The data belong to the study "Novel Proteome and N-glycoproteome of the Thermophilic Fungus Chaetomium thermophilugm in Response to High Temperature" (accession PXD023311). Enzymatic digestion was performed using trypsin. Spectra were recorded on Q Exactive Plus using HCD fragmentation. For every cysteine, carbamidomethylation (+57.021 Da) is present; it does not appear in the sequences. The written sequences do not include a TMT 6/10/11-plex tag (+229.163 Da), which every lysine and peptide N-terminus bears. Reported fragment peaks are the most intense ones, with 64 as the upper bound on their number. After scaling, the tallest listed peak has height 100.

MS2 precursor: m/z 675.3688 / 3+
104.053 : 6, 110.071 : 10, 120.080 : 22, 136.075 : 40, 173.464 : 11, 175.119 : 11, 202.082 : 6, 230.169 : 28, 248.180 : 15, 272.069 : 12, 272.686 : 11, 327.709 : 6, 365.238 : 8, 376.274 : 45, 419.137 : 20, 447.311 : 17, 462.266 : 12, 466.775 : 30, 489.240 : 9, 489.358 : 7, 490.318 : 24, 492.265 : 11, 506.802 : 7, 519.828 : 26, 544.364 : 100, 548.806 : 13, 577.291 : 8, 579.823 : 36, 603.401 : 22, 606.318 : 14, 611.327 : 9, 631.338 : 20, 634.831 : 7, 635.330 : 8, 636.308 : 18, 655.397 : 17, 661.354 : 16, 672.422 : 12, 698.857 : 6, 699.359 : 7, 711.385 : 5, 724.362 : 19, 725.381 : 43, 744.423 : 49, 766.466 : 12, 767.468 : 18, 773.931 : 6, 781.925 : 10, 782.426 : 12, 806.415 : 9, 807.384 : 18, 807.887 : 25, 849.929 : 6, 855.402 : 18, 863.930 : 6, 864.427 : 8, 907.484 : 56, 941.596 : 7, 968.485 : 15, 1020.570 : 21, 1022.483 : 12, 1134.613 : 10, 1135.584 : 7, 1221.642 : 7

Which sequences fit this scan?
WSQLYLNSMQPAK
ID confidence: 99%

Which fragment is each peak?
104.053 -> Imm-M, 136.075 -> Imm-Y, 230.169 -> cleaved tag, 272.686 -> y3++, 376.274 -> y1, 447.311 -> y2, 544.364 -> y3, 631.338 -> b3, 655.397 -> y4-NH3, 672.422 -> y4, 744.423 -> b4, 907.484 -> b5, 1020.570 -> b6, 1134.613 -> b7, 1221.642 -> b8

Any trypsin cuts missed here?
No site was missed.

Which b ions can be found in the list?
b3, b4, b5, b6, b7 and b8.

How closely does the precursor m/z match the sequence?
The m/z calculates to 675.3728, so the error is -6.0 ppm.

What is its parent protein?
S-adenosyl-L-methionine-dependent methyltransferase (CTHT_0029470, G0S859, Chaetomium thermophilum), residues 213 to 225.